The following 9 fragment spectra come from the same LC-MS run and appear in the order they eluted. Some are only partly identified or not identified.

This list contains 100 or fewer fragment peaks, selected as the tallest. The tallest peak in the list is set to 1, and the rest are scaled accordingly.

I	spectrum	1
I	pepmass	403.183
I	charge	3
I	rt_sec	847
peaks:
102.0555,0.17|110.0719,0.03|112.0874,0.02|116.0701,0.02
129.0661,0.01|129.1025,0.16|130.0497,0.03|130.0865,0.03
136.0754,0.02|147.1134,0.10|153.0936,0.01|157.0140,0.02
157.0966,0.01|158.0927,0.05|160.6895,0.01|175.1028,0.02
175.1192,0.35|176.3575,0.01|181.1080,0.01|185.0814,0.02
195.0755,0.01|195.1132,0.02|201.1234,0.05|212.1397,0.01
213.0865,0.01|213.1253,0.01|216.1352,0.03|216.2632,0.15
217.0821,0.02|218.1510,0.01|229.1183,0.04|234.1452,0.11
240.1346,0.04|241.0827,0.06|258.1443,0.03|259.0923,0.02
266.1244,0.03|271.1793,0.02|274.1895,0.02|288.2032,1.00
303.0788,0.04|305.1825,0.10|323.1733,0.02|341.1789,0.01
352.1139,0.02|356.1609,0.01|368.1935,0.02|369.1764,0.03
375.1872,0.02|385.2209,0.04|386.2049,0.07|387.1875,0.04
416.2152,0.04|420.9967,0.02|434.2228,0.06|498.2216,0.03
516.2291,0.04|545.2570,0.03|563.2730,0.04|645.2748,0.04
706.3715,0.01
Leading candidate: KEEEEEEASK 99%
Peaks accounted for: 102.06: imm(E), 129.10: y1-18, 130.09: y1-17, 147.11: y1, 153.09: y3^2+, 216.14: y2-18, 234.15: y2, 240.13: b2-18, 258.14: b2, 305.18: y3, 369.18: b3-18, 387.19: b3, 416.22: y4-18, 434.22: y4, 498.22: b4-18, 516.23: b4, 545.26: y5-18, 563.27: y5, 645.27: b5

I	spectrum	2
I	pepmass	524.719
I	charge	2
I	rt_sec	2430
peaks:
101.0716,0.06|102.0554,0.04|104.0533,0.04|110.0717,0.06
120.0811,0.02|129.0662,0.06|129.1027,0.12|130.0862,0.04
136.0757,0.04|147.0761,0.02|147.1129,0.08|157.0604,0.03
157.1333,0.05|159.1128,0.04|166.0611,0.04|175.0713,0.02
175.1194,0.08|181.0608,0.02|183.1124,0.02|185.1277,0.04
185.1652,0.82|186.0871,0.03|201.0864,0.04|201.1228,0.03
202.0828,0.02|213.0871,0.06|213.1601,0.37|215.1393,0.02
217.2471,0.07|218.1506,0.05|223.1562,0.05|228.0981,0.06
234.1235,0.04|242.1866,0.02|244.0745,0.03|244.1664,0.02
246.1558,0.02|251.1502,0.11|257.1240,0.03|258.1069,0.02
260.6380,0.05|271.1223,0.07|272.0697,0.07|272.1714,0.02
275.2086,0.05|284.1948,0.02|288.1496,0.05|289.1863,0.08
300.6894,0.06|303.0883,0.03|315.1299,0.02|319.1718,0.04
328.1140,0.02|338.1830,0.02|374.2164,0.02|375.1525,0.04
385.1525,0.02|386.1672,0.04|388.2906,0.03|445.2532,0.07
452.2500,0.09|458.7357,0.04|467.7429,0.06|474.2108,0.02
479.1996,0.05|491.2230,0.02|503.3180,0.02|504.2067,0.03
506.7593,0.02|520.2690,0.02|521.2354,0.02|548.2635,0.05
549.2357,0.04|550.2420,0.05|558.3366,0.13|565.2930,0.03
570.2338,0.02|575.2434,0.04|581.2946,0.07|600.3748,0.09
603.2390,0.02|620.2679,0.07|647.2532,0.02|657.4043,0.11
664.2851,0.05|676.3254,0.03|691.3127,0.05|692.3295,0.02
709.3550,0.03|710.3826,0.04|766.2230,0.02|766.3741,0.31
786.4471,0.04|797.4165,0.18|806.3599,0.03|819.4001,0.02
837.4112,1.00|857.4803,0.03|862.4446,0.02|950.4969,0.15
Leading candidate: (-17.03)-QC(+57.02)LNAC(+57.02)SGR 90%
Peaks accounted for: 101.07: imm(Q), 175.12: y1, 244.07: a2, 272.07: b2, 319.17: y3, 385.15: b3, 479.20: y4, 550.24: y5, 570.23: b5, 647.25: y6-17, 664.29: y6
Another precursor seems to contribute: VLAGQEYAAK [z=2] - 147.11: y1, 213.16: b2, 218.15: y2, 284.19: b3, 289.19: y3, 452.25: y4, 581.29: y5, 709.36: y6, 766.37: y7, 837.41: y8, 950.50: y9

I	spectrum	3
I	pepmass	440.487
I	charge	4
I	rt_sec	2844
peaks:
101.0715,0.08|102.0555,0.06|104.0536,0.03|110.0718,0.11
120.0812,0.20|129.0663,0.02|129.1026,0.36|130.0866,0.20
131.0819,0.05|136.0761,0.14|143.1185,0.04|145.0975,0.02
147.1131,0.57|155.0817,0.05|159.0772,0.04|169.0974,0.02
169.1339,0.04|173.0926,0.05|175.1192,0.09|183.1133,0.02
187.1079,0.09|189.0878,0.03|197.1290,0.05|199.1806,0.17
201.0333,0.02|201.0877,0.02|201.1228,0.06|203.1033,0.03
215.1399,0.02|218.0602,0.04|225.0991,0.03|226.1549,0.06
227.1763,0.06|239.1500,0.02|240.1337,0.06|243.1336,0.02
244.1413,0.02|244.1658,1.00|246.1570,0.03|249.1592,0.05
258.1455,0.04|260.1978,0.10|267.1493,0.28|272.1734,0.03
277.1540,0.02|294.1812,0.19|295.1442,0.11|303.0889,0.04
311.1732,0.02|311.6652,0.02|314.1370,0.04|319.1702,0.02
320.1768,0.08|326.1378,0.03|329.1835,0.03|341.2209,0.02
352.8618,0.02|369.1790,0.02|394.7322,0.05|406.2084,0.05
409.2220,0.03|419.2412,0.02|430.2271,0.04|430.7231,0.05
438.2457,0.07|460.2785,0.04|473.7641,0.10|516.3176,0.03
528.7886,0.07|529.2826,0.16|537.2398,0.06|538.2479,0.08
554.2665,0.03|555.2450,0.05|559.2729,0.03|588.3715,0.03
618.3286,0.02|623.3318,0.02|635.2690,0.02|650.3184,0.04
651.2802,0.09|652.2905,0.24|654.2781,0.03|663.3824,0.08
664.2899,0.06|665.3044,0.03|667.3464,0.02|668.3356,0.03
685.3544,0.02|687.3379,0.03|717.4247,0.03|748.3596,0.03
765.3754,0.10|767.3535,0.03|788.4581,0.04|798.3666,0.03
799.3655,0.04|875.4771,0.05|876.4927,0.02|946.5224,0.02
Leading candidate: QKEEGLQASAEKAELK 99%
Peaks accounted for: 101.07: a1, 102.06: imm(E), 129.10: y1-18, 130.09: y1-17, 147.11: y1, 239.15: b2-18, 240.13: b2-17, 260.20: y2, 311.17: int. AEK-18, 329.18: int. AEK, 369.18: b3-17, 394.73: y7^2+, 438.25: y8^2+, 460.28: y4, 473.76: y9^2+, 528.79: y10-18^2+, 529.28: y10-17^2+, 554.27: b5-18, 555.25: b5-17, 588.37: y5, 667.35: b6-18, 668.34: b6-17, 685.35: b6, 717.42: y6, 788.46: y7, 875.48: y8, 946.52: y9

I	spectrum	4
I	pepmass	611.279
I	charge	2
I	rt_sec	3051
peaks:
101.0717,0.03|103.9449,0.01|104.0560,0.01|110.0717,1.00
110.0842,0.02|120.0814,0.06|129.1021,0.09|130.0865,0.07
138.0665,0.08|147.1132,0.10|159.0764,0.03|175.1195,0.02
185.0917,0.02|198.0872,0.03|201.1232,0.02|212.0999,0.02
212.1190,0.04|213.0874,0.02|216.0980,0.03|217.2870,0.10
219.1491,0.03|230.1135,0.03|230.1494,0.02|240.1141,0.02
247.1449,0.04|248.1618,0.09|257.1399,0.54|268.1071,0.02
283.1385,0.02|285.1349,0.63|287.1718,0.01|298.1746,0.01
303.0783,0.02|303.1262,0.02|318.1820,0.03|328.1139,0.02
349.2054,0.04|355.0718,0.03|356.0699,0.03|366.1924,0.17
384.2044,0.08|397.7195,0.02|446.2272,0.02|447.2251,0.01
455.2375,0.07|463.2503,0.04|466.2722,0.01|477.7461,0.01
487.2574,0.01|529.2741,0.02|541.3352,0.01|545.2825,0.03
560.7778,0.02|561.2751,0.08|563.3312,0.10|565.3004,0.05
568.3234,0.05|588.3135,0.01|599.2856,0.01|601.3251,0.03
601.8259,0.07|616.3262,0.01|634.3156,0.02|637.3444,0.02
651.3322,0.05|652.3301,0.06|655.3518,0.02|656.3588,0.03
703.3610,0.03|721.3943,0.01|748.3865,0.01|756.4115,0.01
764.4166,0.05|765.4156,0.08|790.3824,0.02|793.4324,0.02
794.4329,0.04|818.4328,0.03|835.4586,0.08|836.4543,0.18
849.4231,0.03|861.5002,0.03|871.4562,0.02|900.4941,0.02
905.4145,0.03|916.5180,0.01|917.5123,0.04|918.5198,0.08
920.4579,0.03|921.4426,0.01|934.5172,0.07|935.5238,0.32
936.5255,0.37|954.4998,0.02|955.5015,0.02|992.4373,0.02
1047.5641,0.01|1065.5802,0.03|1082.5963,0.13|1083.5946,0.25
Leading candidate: ASASDSSAPWSR 90%
Peaks accounted for: 159.08: b2, 175.12: y1, 212.10: b3-18, 230.11: b3, 545.28: y4, 599.29: y5-17, 616.33: y5, 703.36: y6, 790.38: y7, 905.41: y8, 992.44: y9
Another precursor seems to contribute: HFVALSTNTTK [z=2] - 147.11: y1, 248.16: y2, 285.13: b2, 349.21: y3, 384.20: b3, 455.24: b4, 463.25: y4, 568.32: b5, 651.33: y6, 655.35: b6, 764.42: y7, 934.52: y9

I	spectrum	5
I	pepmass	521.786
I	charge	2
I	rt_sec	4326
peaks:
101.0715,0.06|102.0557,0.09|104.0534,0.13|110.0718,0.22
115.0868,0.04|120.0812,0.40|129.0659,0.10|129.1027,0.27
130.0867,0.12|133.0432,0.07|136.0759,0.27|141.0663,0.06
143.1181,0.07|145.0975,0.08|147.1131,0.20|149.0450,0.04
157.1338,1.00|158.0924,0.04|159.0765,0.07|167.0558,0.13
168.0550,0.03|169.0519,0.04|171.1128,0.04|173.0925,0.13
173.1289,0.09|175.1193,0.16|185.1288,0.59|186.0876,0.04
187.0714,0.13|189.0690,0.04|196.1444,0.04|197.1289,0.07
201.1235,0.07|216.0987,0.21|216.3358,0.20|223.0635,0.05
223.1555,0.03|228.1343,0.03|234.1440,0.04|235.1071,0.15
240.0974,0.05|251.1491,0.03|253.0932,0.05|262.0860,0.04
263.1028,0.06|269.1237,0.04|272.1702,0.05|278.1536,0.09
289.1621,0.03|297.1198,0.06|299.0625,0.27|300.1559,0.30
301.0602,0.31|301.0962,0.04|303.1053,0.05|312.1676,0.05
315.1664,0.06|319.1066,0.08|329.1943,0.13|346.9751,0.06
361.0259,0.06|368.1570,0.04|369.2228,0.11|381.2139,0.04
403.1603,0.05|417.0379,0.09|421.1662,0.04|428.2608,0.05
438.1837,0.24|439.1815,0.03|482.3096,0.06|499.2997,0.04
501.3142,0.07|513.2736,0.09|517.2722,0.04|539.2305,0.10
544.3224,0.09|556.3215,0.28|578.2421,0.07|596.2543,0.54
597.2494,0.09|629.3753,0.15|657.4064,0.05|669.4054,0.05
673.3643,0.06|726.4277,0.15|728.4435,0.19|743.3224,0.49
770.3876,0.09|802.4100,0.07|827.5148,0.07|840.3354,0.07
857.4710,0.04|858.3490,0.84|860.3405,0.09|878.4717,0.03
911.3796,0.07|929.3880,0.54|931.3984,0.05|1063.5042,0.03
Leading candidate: EGGAALANALR 90%
Peaks accounted for: 102.06: a1, 158.09: y1-17, 159.08: a2, 175.12: y1, 187.07: b2, 216.10: a3, 297.12: b4-18, 368.16: b5-18, 513.27: precursor-17^2+, 544.32: y5, 657.41: y6, 728.44: y7
Another precursor seems to contribute: LADFGTC(+57.02)MK [z=2] - 147.11: y1, 185.13: b2, 278.15: y2, 300.16: b3, 438.18: y3, 539.23: y4, 596.25: y5, 743.32: y6, 858.35: y7, 929.39: y8

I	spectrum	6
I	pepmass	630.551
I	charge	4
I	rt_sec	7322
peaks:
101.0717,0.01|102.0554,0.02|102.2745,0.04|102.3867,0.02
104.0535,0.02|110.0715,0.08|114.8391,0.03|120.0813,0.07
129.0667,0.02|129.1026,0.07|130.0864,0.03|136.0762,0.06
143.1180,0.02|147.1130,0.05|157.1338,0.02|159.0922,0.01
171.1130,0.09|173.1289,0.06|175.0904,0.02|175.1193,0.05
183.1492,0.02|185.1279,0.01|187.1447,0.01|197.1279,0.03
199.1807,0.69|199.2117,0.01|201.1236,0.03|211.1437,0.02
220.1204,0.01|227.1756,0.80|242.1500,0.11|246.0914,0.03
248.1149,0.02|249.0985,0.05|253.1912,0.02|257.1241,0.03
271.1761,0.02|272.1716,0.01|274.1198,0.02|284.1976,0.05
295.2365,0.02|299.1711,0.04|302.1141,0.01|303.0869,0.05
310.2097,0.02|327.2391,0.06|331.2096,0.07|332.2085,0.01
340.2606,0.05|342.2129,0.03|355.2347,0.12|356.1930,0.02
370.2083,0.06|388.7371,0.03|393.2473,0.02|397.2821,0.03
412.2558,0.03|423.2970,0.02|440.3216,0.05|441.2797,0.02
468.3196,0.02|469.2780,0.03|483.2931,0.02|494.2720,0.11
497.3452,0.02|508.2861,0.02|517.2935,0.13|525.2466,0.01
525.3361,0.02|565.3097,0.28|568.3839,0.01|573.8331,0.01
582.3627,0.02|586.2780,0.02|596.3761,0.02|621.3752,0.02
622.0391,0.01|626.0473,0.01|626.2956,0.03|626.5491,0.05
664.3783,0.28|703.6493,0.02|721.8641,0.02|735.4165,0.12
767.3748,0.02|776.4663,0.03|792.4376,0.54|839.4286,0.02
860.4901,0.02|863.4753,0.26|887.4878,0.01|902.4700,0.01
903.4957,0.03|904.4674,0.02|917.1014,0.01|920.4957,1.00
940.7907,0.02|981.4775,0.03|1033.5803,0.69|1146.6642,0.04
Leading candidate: QHYESGAASFHSLSLHMQDFVK 60%
Peaks accounted for: 101.07: a1, 102.06: imm(E), 104.05: imm(M), 110.07: imm(H), 120.08: imm(F), 129.10: y1-18, 130.09: y1-17, 136.08: imm(Y), 147.11: y1, 197.13: y3^2+, 248.11: b2-18, 249.10: b2-17, 393.25: y3, 626.05: precursor-18^4+, 626.30: precursor-17^4+, 626.55: precursor-17^4+ isotope, 767.37: y6, 981.48: y18^2+
Another precursor seems to contribute: LLLGAGAVAYGVR [z=2] - 175.12: y1, 227.18: b2, 331.21: y3, 340.26: b3, 397.28: b4, 468.32: b5, 494.27: y4, 525.34: b6, 565.31: y5, 596.38: b7, 664.38: y6, 735.42: y7, 792.44: y8, 863.48: y9, 920.50: y10, 1033.58: y11, 1146.66: y12

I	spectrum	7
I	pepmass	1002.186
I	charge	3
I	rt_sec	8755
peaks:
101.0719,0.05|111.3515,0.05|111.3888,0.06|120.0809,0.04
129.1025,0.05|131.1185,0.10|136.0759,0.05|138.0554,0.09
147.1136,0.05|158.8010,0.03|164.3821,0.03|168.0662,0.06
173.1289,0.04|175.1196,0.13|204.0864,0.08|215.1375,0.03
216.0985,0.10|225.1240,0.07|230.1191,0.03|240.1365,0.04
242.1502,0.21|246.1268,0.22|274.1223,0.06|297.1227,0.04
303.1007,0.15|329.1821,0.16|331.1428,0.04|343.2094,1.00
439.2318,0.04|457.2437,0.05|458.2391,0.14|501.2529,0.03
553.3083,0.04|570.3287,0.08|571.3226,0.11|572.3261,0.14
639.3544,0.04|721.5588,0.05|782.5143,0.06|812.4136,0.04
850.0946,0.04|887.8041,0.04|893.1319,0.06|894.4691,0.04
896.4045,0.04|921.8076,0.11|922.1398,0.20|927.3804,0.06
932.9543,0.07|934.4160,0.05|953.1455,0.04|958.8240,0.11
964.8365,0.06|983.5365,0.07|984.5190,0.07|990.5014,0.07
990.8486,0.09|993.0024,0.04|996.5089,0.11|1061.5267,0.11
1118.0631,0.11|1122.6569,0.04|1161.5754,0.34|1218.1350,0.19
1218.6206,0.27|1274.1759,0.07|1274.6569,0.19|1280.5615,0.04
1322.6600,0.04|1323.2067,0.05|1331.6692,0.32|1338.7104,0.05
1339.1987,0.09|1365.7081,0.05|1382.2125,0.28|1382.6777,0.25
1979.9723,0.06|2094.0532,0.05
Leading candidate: LQSQLLSIEKEVEEYKNFRPDDPAR 90%
Peaks accounted for: 101.07: imm(Q), 120.08: imm(F), 136.08: imm(Y), 175.12: y1, 216.10: int. QS, 225.12: b2-17, 242.15: b2, 329.18: b3, 343.21: y3, 439.23: b4-18, 457.24: b4, 458.24: y4, 553.31: b5-17, 570.33: b5, 921.81: y23^3+, 922.14: y23^3+ isotope, 932.95: y15^2+, 996.51: precursor-17^3+, 1061.53: y17^2+, 1118.06: y18^2+, 1122.66: b10-18, 1161.58: y19^2+, 1218.14: y20^2+, 1274.18: b21^2+, 1274.66: y21^2+, 1322.66: b22-18^2+, 1331.67: b22^2+, 1338.71: y22^2+, 1382.21: y23^2+

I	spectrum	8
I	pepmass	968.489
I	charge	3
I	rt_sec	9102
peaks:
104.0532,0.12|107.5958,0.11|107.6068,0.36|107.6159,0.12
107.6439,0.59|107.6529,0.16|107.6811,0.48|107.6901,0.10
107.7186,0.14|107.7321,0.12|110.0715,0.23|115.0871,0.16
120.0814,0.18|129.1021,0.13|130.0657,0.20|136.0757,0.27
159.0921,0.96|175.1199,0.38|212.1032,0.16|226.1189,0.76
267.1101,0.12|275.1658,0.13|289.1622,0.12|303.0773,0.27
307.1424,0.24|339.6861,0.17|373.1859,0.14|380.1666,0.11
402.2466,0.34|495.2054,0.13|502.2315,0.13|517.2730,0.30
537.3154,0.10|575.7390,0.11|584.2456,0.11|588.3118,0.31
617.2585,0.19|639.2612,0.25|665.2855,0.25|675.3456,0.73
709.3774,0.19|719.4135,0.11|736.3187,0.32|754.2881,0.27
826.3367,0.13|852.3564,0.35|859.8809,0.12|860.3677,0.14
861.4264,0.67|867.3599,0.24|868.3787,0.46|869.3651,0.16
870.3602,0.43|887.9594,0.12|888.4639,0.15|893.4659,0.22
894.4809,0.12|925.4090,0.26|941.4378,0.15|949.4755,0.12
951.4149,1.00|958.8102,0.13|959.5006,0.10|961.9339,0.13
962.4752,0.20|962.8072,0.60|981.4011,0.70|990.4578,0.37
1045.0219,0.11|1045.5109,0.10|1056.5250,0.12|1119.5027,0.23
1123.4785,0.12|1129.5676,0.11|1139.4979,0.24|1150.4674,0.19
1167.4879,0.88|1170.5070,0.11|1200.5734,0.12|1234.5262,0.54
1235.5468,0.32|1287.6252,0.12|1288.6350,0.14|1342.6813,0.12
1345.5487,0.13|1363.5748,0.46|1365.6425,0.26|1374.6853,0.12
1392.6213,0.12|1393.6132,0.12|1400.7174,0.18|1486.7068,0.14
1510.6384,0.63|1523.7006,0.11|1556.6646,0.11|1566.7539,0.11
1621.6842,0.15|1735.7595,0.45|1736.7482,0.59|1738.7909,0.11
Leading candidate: RLSLESEGAGEGAAASPELSALEEAFRR 60%
Peaks accounted for: 120.08: imm(F), 175.12: y1, 275.17: y4^2+, 339.69: y5^2+, 709.38: y12^2+, 887.96: y17^2+, 888.46: y17^2+ isotope, 962.48: precursor-18^3+, 962.81: precursor-17^3+, 1045.02: y21^2+, 1129.57: b11, 1365.64: y27-17^2+, 1400.72: y12-17, 1486.71: b16, 1566.75: b17-17

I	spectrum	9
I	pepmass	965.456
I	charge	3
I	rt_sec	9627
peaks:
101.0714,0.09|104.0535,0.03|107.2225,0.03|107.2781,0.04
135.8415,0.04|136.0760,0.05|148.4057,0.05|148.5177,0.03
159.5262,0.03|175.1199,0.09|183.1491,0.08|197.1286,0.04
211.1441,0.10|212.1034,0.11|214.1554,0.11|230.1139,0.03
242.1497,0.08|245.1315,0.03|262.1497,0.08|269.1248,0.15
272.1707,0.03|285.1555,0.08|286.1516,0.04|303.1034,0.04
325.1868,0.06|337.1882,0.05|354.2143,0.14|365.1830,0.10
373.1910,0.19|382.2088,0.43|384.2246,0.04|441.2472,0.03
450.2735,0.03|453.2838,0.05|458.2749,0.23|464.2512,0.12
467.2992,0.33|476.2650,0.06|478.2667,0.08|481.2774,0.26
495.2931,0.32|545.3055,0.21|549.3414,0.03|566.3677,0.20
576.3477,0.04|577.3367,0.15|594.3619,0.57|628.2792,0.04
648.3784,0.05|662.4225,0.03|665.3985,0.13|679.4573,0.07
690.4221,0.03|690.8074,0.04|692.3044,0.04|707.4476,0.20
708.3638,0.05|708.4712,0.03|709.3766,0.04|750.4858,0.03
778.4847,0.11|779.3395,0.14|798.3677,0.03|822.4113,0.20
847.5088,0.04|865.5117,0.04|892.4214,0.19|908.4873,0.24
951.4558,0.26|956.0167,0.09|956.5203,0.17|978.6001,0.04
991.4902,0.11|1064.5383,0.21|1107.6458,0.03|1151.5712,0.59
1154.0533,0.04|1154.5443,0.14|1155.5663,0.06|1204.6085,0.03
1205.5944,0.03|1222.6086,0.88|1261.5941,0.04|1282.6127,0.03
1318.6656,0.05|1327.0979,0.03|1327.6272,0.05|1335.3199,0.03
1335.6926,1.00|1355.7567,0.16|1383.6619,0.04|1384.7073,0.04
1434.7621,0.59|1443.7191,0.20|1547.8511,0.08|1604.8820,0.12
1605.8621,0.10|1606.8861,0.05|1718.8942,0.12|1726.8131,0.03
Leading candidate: QLMSQGLSWHDDLTQYVISQEMER 90%
Peaks accounted for: 101.07: a1, 104.05: imm(M), 136.08: imm(Y), 175.12: y1, 214.16: a2, 242.15: b2, 286.15: y2-18, 373.19: b3, 628.28: b6-17, 690.81: b12-18^2+, 692.30: y5, 779.34: y6, 798.37: b14-17^2+, 892.42: y7, 991.49: y8, 1154.05: y19^2+, 1154.54: y9, 1261.59: y21^2+, 1282.61: y10, 1327.10: y22^2+, 1383.66: y11, 1726.81: y14
Another precursor seems to contribute: LPNGLVIASLENYSPVSR [z=2] - 211.14: b2, 262.15: y2, 325.19: b3, 382.21: b4, 458.27: y4, 495.29: b5, 545.31: y5, 594.36: b6, 707.45: b7, 778.48: b8, 822.41: y7, 865.51: b9, 951.46: y8, 978.60: b10, 1064.54: y9, 1107.65: b11, 1151.57: y10, 1222.61: y11, 1335.69: y12, 1434.76: y13, 1547.85: y14

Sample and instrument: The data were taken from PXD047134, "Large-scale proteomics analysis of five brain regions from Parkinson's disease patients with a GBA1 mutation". Species of origin: Homo sapiens. Recorded for this sample: material: brain tissue; clinical group: idiopathic Parkinson's disease. Enzymatic digestion was performed using trypsin. Which instrument and fragmentation? Q Exactive HF and HCD.